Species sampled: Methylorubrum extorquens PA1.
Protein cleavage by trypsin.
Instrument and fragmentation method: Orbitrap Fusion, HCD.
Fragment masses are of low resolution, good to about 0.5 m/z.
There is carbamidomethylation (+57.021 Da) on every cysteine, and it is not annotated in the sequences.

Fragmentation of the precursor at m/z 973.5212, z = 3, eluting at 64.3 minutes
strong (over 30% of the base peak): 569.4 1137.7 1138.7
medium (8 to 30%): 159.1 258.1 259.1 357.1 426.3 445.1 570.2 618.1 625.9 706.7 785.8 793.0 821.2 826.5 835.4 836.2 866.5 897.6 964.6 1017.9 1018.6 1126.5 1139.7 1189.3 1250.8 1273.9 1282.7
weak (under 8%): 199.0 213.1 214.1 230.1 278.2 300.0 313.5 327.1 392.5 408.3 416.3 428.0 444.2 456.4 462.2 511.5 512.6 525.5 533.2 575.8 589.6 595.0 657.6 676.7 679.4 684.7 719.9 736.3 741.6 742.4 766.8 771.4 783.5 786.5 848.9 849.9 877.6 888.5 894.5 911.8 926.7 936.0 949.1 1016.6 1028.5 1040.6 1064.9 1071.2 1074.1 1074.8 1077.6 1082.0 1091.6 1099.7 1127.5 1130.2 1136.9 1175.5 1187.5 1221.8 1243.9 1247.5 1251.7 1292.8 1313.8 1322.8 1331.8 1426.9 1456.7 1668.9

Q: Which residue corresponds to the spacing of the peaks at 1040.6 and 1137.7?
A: The difference is 97.1, which corresponds to proline (P), residue mass 97.1.

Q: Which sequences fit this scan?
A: SAVVSVTQIHAGAAYNVIPEGAHLTGTVR (99%)

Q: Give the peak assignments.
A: y11 (1137.7), y11²⁺ (569.4), y11 iso1 (1138.7), b16²⁺ (785.8), y12²⁺ (625.9), b3 (258.1), b17²⁺ (835.4), b5-H2O (426.3), y20²⁺ (1017.9), b4 (357.1), b2 (159.1), y12 (1250.8), y23³⁺ (793.0), y5 (533.2), y19²⁺ (949.1), y7 (783.5), y21²⁺ (1074.1), b13 (1221.8), b17 (1668.9), y12 iso1 (1251.7), b5 (444.2), a3 (230.1), b14 (1292.8), y9-NH3 (894.5), y10 (1040.6)